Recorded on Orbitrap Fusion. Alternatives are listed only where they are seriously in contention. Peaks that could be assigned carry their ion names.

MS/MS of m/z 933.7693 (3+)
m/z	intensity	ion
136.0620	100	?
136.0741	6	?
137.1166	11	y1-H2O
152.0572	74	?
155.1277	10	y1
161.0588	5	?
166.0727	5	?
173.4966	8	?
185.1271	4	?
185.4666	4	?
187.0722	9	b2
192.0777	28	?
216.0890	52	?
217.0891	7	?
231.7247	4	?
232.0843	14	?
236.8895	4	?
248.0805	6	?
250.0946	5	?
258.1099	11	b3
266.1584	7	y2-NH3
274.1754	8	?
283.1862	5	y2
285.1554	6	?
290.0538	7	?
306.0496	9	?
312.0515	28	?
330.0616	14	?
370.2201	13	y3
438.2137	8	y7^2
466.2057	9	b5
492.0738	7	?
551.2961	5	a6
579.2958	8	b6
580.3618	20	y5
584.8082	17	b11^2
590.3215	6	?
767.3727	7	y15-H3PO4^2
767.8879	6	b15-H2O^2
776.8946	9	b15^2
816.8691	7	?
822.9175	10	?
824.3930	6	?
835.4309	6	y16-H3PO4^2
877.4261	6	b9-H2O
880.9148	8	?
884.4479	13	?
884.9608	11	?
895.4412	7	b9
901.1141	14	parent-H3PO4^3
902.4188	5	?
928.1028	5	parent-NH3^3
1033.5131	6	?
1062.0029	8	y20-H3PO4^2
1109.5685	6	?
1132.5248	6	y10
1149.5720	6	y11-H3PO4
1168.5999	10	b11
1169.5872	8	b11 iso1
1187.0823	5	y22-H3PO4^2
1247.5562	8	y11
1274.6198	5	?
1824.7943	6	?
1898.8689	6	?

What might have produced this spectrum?
1) DAAAHLQTSHK(+8)PSAEDAEGQS(ph)PLSQK(+8)	secure

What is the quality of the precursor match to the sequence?
Calculated m/z 933.7687 implies an error of +0.6 ppm.

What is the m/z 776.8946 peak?
Assignment for m/z 776.8946: b15^2, i.e. the first 15 residues (DAAAHLQTSHKPSAE), charge 2+.

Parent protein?
Nuclear receptor-binding factor 2 (NRBF2, Q96F24), residues 93 to 118.